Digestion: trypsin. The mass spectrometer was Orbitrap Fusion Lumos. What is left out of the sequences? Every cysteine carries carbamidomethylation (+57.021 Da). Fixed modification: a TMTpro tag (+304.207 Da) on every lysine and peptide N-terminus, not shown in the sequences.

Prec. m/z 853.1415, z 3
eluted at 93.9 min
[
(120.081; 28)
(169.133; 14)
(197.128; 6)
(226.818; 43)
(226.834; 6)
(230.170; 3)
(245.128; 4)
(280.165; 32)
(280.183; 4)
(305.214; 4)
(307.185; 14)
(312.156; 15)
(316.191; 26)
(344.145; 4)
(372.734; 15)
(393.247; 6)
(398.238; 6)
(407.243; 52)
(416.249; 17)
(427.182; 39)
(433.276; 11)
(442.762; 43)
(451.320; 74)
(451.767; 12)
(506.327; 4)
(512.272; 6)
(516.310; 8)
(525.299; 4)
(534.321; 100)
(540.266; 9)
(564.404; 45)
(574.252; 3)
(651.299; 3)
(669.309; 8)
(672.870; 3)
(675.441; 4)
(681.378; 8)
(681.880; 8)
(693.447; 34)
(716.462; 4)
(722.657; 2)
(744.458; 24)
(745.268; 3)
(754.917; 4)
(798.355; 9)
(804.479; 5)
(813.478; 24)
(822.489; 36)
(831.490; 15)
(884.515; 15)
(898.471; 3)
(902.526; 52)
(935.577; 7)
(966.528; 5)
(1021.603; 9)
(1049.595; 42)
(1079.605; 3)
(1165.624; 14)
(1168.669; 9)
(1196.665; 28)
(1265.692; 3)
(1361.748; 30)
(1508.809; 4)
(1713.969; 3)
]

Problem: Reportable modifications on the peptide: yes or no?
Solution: Negative.

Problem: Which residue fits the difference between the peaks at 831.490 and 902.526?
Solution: The step is 71.036; alanine (A) has residue mass 71.037 and matches it.

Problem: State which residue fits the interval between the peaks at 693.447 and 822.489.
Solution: Here the gap is 129.042, a match for glutamate (E) with its residue mass of 129.043.

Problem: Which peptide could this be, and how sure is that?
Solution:
* GATPLSAFFPVDDLEELK | 0.99

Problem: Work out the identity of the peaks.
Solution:
b3: 534.32
y1: 451.32
b7: 902.53
y2: 564.40
b8: 1049.60
internal PVDD: 427.18
y4: 822.49
y3: 693.45
y9: 1361.75
immonium F: 120.08
b9: 1196.67
b5: 744.46
b6-H2O: 813.48
b6: 831.49
internal PVD: 312.16
b7-H2O: 884.52
y7: 1165.62
internal PV-CO: 169.13
b2: 433.28
internal PVDDL: 540.27
a8: 1021.60
a9: 1168.67
y9++ isotope: 681.88
y9++: 681.38
b3-H2O: 516.31
internal PVDDLE: 669.31
y5: 935.58
internal PV: 197.13
y4-H2O: 804.48
y3-H2O: 675.44
a3: 506.33
internal FP: 245.13
internal DDL: 344.15
y10: 1508.81
cleaved tag: 305.21
a5: 716.46
y10++: 754.92
y9-NH3++: 672.87
y13-H2O++: 898.47

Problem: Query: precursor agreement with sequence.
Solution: Calc. m/z 853.1397, error +2.1 ppm.

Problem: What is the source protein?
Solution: Fumarylacetoacetase-like C-terminal domain-containing protein (Bd1253, Q6MNK0), residues 102 to 119.